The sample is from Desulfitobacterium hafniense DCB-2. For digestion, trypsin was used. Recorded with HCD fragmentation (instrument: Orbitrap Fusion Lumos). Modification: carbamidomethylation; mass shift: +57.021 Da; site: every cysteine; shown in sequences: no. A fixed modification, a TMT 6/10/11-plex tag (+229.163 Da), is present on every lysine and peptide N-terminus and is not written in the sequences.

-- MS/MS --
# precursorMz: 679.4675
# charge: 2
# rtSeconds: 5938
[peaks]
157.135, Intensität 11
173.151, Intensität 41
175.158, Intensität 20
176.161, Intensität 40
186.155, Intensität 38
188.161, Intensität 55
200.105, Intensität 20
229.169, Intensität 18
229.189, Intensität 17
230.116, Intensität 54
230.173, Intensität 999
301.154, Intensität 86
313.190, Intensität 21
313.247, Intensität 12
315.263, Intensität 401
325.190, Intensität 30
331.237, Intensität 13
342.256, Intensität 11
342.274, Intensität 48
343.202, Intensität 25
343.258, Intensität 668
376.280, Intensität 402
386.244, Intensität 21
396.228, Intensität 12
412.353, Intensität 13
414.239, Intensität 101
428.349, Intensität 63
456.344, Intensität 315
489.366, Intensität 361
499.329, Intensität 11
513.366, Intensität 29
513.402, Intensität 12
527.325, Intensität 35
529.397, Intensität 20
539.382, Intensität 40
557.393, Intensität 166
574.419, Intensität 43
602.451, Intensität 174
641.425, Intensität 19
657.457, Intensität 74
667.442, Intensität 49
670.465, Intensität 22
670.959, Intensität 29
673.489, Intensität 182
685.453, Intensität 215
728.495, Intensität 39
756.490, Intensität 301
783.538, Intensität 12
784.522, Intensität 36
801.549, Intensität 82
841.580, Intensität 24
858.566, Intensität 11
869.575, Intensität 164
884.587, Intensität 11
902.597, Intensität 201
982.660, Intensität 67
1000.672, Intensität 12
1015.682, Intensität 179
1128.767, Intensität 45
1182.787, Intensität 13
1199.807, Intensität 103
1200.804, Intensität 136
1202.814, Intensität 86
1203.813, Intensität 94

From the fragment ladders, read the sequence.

At charge 2+, a precursor m/z of 679.4675 gives a neutral mass of 1356.920 Da.

y ions: C-terminus first, starting mass water plus a proton (19.018):
y1 376.280: +357.262 = K(+229.16)
y2 489.366: +113.086 = L/I
y3 602.451: +113.085 = L/I
y4 673.489: +71.038 = A
y5 801.549: +128.060 = Q
y6 902.597: +101.048 = T
y7 1015.682: +113.085 = L/I
Subtracting the last y ion from MH+: 342.25 = L/I with the terminal +229.16

The b ions, taken from the N-terminus, build up from a proton (1.007):
b1 343.258: +342.251 = L/I with the terminal +229.16
b2 456.344: +113.086 = L/I
b3 557.393: +101.049 = T
b4 685.453: +128.060 = Q
b5 756.490: +71.037 = A
b6 869.575: +113.085 = L/I
b7 982.660: +113.085 = L/I
Last b ion to MH+ minus water: 357.26 = K(+229.16)

The match is the peptide IITQAILK. Its calculated mass is 1356.911 Da. The masses do not tell L from I, so that choice is not read from the ladders.

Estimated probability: 99%
Assigned peaks:
200.105 int(QA)
230.116 int(TQ)
230.173 intact tag
301.154 int(TQA)
313.190 int(QAI)
315.263 a1
325.190 int(ITQ-H2O)
343.202 int(ITQ)
343.258 b1
376.280 y1
414.239 int(ITQA)
428.349 a2
456.344 b2
489.366 y2
529.397 a3
539.382 b3-H2O
557.393 b3
602.451 y3
657.457 a4
667.442 b4-H2O
670.465 prec-H2O++
670.959 prec-NH3++
673.489 y4
685.453 b4
728.495 a5
756.490 b5
784.522 y5-NH3
801.549 y5
841.580 a6
869.575 b6
884.587 y6-H2O
902.597 y6
982.660 b7
1015.682 y7